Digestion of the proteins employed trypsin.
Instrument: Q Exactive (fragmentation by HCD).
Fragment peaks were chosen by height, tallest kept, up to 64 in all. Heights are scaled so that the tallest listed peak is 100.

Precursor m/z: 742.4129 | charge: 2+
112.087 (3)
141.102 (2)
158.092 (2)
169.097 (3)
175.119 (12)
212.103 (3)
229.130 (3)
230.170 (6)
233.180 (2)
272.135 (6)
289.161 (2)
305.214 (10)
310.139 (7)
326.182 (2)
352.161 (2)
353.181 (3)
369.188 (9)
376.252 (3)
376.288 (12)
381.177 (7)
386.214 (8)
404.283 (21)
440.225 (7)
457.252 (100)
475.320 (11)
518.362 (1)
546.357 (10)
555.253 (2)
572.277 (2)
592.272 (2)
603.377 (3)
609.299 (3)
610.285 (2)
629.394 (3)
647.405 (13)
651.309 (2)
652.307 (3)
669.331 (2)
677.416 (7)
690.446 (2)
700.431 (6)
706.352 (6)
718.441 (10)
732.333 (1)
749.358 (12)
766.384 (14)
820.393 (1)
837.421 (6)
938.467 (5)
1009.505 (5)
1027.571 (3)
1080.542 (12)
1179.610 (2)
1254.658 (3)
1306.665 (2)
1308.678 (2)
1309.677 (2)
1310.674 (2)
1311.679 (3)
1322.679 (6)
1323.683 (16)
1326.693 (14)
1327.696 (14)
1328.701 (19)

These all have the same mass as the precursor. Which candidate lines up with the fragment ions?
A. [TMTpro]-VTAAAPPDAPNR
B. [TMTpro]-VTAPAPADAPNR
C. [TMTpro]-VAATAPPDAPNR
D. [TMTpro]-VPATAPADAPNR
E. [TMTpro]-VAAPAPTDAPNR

Answer: C
The number of matched b and y ions is 13 for A, 8 for B, 17 for C, 8 for D and 12 for E.

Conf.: 99%
Marked peaks: 175.119 = y1+, 289.161 = y2+, 386.214 = y3+, 457.252 = y4+, 572.277 = y5+, 669.331 = y6+, 766.384 = y7+, 837.421 = y8+, 938.467 = y9+, 1009.505 = y10+, 1080.542 = y11+, 404.283 = b1+, 475.320 = b2+, 546.357 = b3+, 647.405 = b4+, 718.441 = b5+, 1027.571 = b8+, 158.092 = y1-NH3+, 272.135 = y2-NH3+, 369.188 = y3-NH3+, 440.225 = y4-NH3+, 555.253 = y5-NH3+, 652.307 = y6-NH3+, 749.358 = y7-NH3+, 820.393 = y8-NH3+, 629.394 = b4-H2O+, 700.431 = b5-H2O+, 376.288 = a1+, 518.362 = a3+, 690.446 = a5+, 141.102 = internal AP-CO, 169.097 = internal AP, 212.103 = internal PN, 310.139 = internal PPD, 381.177 = internal APPD, 592.272 = internal PPDAPN, 112.087 = imm(R-NH3), 305.214 = tag ion